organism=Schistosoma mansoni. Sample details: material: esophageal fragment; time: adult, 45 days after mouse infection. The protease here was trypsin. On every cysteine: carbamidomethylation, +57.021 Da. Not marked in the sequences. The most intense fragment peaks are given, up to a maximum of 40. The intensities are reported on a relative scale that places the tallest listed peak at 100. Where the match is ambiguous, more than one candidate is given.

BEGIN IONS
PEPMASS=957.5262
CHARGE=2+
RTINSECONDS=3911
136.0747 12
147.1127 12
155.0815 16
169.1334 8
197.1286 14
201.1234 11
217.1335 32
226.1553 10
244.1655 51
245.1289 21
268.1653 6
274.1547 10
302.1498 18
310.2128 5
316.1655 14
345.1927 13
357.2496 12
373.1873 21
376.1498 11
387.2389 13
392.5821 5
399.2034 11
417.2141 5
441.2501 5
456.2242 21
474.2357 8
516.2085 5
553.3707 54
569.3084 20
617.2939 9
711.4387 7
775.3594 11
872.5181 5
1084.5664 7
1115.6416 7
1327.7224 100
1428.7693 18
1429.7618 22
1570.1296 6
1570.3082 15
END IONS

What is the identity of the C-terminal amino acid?
Lysine, written K.

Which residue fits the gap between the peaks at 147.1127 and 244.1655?
That is a gap of 97.0528, so it matches proline (P) (residue mass 97.0528).

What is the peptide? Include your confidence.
{"IGPFATPDYIQSAPVLPK": "almost certain"}

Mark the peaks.
y1 147.1127
y2 244.1655
y3 357.2496
y5 553.3707
y7 711.4387
y10 1115.6416
y12 1327.7224
y13 1428.7693
b3 268.1653
y2-H2O 226.1553
b6-H2O 569.3084
int. GP 155.0815
int. PV-CO 169.1334
int. PV 197.1286
int. PF-CO 217.1335
int. PF 245.1289
int. GPF 302.1498
int. PVL 310.2128
int. PFA 316.1655
int. GPFA 373.1873
int. PDY 376.1498
int. PFAT 417.2141
int. PDYIQ 617.2939
immonium Y 136.0747
y13 M+1 1429.7618

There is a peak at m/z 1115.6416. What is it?
m/z 1115.6416 = y10; the last 10 residues (YIQSAPVLPK), charge 1+.